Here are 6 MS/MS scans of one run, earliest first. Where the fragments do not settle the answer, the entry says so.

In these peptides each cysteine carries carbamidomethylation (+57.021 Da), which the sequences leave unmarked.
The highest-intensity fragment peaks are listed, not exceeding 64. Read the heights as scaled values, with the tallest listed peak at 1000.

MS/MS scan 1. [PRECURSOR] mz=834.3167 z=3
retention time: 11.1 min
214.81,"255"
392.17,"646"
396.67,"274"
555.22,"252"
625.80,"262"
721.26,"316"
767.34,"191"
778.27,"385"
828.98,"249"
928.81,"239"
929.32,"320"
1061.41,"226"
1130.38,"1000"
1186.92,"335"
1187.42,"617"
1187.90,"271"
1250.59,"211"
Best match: KLECNGEN[Deamidated]DCGDNSDERDCGR
Estimated confidence: likely, 80%
Competing matches: KLECNGENDCGDN[Deamidated]SDERDCGR [unlikely, 5%]
Organism: Homo sapiens
Fragment assignments under the best match:
214.81,"255" = ?
392.17,"646" = y3
396.67,"274" = y6^2+
555.22,"252" = ?
625.80,"262" = ?
721.26,"316" = ?
767.34,"191" = ?
778.27,"385" = y13^2+
828.98,"249" = ?
928.81,"239" = y16^2+
929.32,"320" = y16^2+ 13C
1061.41,"226" = b9
1130.38,"1000" = y19^2+
1186.92,"335" = y20^2+
1187.42,"617" = y20^2+ 13C
1187.90,"271" = ?
1250.59,"211" = ?

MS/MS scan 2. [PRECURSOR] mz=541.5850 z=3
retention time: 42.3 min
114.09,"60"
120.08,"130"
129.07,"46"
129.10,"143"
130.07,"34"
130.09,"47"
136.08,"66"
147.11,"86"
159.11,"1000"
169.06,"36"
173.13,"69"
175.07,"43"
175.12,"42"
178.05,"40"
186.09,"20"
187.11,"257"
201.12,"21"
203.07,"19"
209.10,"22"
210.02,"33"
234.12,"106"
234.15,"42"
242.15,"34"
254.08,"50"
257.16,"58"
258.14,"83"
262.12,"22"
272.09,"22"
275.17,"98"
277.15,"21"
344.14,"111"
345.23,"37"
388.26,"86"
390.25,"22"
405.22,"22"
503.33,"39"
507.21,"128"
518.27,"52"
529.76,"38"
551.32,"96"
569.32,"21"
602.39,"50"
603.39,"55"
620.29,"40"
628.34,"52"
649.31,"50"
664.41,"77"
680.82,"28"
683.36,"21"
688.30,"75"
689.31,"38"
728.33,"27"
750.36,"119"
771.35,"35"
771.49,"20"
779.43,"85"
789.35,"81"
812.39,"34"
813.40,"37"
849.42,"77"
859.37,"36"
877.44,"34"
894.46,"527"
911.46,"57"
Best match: NFATSNKMDMTFSK selected as M+1
Estimated confidence: likely, 70%
Competing matches: none close
Fragment assignments:
114.09,"60" = ?
120.08,"130" = imm(F)
129.07,"46" = ?
129.10,"143" = y1-18
130.07,"34" = ?
130.09,"47" = y1-17
136.08,"66" = ?
147.11,"86" = y1
159.11,"1000" = ?
169.06,"36" = ?
173.13,"69" = ?
175.07,"43" = ?
175.12,"42" = ?
178.05,"40" = ?
186.09,"20" = ?
187.11,"257" = ?
201.12,"21" = ?
203.07,"19" = ?
209.10,"22" = ?
210.02,"33" = ?
234.12,"106" = a2
234.15,"42" = y2
242.15,"34" = ?
254.08,"50" = ?
257.16,"58" = ?
258.14,"83" = ?
262.12,"22" = b2
272.09,"22" = ?
275.17,"98" = ?
277.15,"21" = ?
344.14,"111" = ?
345.23,"37" = ?
388.26,"86" = ?
390.25,"22" = ?
405.22,"22" = ?
503.33,"39" = ?
507.21,"128" = ?
518.27,"52" = ?
529.76,"38" = ?
551.32,"96" = ?
569.32,"21" = ?
602.39,"50" = ?
603.39,"55" = ?
620.29,"40" = ?
628.34,"52" = ?
649.31,"50" = ?
664.41,"77" = ?
680.82,"28" = y12^2+
683.36,"21" = ?
688.30,"75" = ?
689.31,"38" = ?
728.33,"27" = y6
750.36,"119" = ?
771.35,"35" = ?
771.49,"20" = ?
779.43,"85" = ?
789.35,"81" = ?
812.39,"34" = ?
813.40,"37" = ?
849.42,"77" = ?
859.37,"36" = y7
877.44,"34" = ?
894.46,"527" = ?
911.46,"57" = ?

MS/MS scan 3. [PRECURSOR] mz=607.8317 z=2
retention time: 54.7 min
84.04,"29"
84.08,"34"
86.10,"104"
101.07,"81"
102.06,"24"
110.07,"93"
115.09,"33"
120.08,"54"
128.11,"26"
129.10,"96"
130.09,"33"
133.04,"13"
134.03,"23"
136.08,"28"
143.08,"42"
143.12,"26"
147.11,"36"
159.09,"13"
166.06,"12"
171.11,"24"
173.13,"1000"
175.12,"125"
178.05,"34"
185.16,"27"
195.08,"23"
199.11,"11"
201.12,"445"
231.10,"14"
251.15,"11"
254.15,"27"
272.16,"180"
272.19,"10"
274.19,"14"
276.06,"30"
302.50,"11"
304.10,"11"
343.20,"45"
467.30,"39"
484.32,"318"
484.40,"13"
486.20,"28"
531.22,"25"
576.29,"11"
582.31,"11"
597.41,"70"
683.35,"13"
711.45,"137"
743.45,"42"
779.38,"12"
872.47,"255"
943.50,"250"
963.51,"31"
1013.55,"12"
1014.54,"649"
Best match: TVAACN[Deamidated]LPIVR
Estimated confidence: confident, 99%
Competing matches: none close
Bond coverage: 7 of 10; Organism: Homo sapiens
Fragment assignments:
84.04,"29" = ?
84.08,"34" = ?
86.10,"104" = imm(L/I)
101.07,"81" = ?
102.06,"24" = ?
110.07,"93" = ?
115.09,"33" = int AA-28
120.08,"54" = ?
128.11,"26" = ?
129.10,"96" = ?
130.09,"33" = ?
133.04,"13" = imm(C(cam))
134.03,"23" = ?
136.08,"28" = ?
143.08,"42" = int AA
143.12,"26" = int VA-28
147.11,"36" = ?
159.09,"13" = ?
166.06,"12" = ?
171.11,"24" = int VA
173.13,"1000" = a2
175.12,"125" = y1
178.05,"34" = ?
185.16,"27" = ?
195.08,"23" = ?
199.11,"11" = ?
201.12,"445" = b2
231.10,"14" = ?
251.15,"11" = ?
254.15,"27" = b3-18
272.16,"180" = b3
272.19,"10" = ?
274.19,"14" = y2
276.06,"30" = int CN[Deamidated]
302.50,"11" = ?
304.10,"11" = ?
343.20,"45" = b4
467.30,"39" = y4-17
484.32,"318" = y4
484.40,"13" = ?
486.20,"28" = int CN[Deamidated]LP
531.22,"25" = ?
576.29,"11" = ?
582.31,"11" = ?
597.41,"70" = y5
683.35,"13" = ?
711.45,"137" = ?
743.45,"42" = ?
779.38,"12" = ?
872.47,"255" = y7
943.50,"250" = y8
963.51,"31" = ?
1013.55,"12" = ?
1014.54,"649" = y9

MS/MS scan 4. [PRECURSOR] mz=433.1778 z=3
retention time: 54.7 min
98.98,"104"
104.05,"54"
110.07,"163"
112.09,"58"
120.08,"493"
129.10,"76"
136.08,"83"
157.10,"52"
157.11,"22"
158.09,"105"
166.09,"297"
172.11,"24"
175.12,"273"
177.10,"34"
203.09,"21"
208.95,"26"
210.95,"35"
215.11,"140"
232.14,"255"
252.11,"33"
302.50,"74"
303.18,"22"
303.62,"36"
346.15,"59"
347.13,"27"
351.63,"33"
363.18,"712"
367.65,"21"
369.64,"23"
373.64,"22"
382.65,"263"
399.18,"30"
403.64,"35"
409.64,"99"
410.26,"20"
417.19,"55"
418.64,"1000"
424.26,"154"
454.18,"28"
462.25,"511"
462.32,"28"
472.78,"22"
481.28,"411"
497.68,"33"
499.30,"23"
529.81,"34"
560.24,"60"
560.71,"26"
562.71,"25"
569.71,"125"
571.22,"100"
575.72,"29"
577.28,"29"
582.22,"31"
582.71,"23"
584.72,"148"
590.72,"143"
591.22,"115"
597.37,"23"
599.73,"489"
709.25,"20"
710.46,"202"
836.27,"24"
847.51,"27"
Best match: VGFYESDVMGR with a calcium ion in place of two protons (+37.947 Da) (unlocalised)
Estimated confidence: probable, 90%
Competing matches: none close
Organism: Homo sapiens
Fragment assignments:
98.98,"104" = ?
104.05,"54" = imm(M)
110.07,"163" = ?
112.09,"58" = imm(R-17)
120.08,"493" = imm(F)
129.10,"76" = a2
136.08,"83" = imm(Y)
157.10,"52" = b2
157.11,"22" = y1-18
158.09,"105" = y1-17
166.09,"297" = ?
172.11,"24" = ?
175.12,"273" = y1
177.10,"34" = ?
203.09,"21" = ?
208.95,"26" = ?
210.95,"35" = ?
215.11,"140" = y2-17
232.14,"255" = y2
252.11,"33" = ?
302.50,"74" = ?
303.18,"22" = ?
303.62,"36" = ?
346.15,"59" = y3-17
347.13,"27" = ?
351.63,"33" = y6^2+
363.18,"712" = y3
367.65,"21" = ?
369.64,"23" = ?
373.64,"22" = ?
382.65,"263" = ?
399.18,"30" = ?
403.64,"35" = ?
409.64,"99" = ?
410.26,"20" = ?
417.19,"55" = ?
418.64,"1000" = ?
424.26,"154" = ?
454.18,"28" = ?
462.25,"511" = y4
462.32,"28" = ?
472.78,"22" = ?
481.28,"411" = ?
497.68,"33" = y8^2+
499.30,"23" = ?
529.81,"34" = ?
560.24,"60" = ?
560.71,"26" = ?
562.71,"25" = y9-17^2+
569.71,"125" = ?
571.22,"100" = y9^2+
575.72,"29" = ?
577.28,"29" = ?
582.22,"31" = ?
582.71,"23" = ?
584.72,"148" = ?
590.72,"143" = y10-18^2+
591.22,"115" = y10-17^2+
597.37,"23" = ?
599.73,"489" = y10^2+
709.25,"20" = ?
710.46,"202" = ?
836.27,"24" = b7
847.51,"27" = ?

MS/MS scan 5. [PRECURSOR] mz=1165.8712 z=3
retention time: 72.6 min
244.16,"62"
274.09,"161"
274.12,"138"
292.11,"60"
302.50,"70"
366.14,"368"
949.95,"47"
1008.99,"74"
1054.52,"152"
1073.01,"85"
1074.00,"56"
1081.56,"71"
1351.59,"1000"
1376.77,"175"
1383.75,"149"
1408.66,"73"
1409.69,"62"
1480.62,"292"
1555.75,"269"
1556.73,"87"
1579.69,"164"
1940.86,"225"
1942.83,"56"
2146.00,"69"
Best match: LCMAALKHQ[Deamidated]PQEFPTYVEPTNDEICEAFR
Estimated confidence: likely, 75%
Competing matches: none close
Fragment assignments:
244.16,"62" = ?
274.09,"161" = ?
274.12,"138" = b2
292.11,"60" = ?
302.50,"70" = ?
366.14,"368" = ?
949.95,"47" = b16-18^2+
1008.99,"74" = ?
1054.52,"152" = b9
1073.01,"85" = b18^2+
1074.00,"56" = ?
1081.56,"71" = ?
1351.59,"1000" = y11
1376.77,"175" = ?
1383.75,"149" = ?
1408.66,"73" = b12
1409.69,"62" = ?
1480.62,"292" = y12
1555.75,"269" = b13
1556.73,"87" = ?
1579.69,"164" = y13
1940.86,"225" = y16
1942.83,"56" = ?
2146.00,"69" = ?

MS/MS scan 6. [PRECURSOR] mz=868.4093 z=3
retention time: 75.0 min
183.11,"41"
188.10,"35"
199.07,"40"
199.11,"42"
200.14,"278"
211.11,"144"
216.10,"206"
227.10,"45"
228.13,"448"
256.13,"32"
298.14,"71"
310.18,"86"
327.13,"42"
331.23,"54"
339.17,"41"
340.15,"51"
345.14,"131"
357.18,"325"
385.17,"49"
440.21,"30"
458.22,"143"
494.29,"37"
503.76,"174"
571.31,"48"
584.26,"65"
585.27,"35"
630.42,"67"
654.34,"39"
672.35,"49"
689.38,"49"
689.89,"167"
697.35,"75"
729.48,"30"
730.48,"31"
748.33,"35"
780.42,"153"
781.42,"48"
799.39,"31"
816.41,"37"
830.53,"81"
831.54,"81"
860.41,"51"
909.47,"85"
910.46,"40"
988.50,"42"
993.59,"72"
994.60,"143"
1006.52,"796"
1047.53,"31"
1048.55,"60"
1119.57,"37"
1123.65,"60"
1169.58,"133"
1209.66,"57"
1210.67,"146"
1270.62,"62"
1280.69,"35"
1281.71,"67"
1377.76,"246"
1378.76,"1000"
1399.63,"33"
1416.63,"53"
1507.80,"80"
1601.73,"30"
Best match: NTEILTGSWSDQ[Deamidated]TYPEGTQAIYK
Estimated confidence: probable, 90%
Competing matches: none close
Bond coverage: 14 of 22; Organism: Homo sapiens
Fragment assignments:
183.11,"41" = ?
188.10,"35" = a2
199.07,"40" = b2-17
199.11,"42" = ?
200.14,"278" = ?
211.11,"144" = ?
216.10,"206" = b2
227.10,"45" = ?
228.13,"448" = ?
256.13,"32" = ?
298.14,"71" = ?
310.18,"86" = y2
327.13,"42" = b3-18
331.23,"54" = ?
339.17,"41" = ?
340.15,"51" = ?
345.14,"131" = b3
357.18,"325" = ?
385.17,"49" = int PEGT
440.21,"30" = b4-18
458.22,"143" = b4
494.29,"37" = y4
503.76,"174" = y9^2+
571.31,"48" = b5
584.26,"65" = int PEGTQA
585.27,"35" = ?
630.42,"67" = ?
654.34,"39" = b6-18
672.35,"49" = b6
689.38,"49" = ?
689.89,"167" = ?
697.35,"75" = ?
729.48,"30" = ?
730.48,"31" = ?
748.33,"35" = ?
780.42,"153" = y7
781.42,"48" = ?
799.39,"31" = b8-17
816.41,"37" = b8
830.53,"81" = ?
831.54,"81" = ?
860.41,"51" = ?
909.47,"85" = y8
910.46,"40" = ?
988.50,"42" = y9-18
993.59,"72" = ?
994.60,"143" = ?
1006.52,"796" = y9
1047.53,"31" = ?
1048.55,"60" = ?
1119.57,"37" = ?
1123.65,"60" = ?
1169.58,"133" = y10
1209.66,"57" = ?
1210.67,"146" = ?
1270.62,"62" = y11
1280.69,"35" = ?
1281.71,"67" = ?
1377.76,"246" = ?
1378.76,"1000" = ?
1399.63,"33" = ?
1416.63,"53" = b13-18
1507.80,"80" = ?
1601.73,"30" = y14

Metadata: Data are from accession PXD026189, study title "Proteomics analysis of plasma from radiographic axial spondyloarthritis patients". The sample was obtained from Homo sapiens. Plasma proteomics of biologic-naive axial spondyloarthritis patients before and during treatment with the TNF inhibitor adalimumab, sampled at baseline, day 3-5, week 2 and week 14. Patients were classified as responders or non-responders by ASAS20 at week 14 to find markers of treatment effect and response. Experimental condition: material: depleted plasma; treatment: adalimumab; clinical group: axial spondyloarthritis, non-responder. Cleaved with trypsin. Spectra were acquired on Q Exactive HF.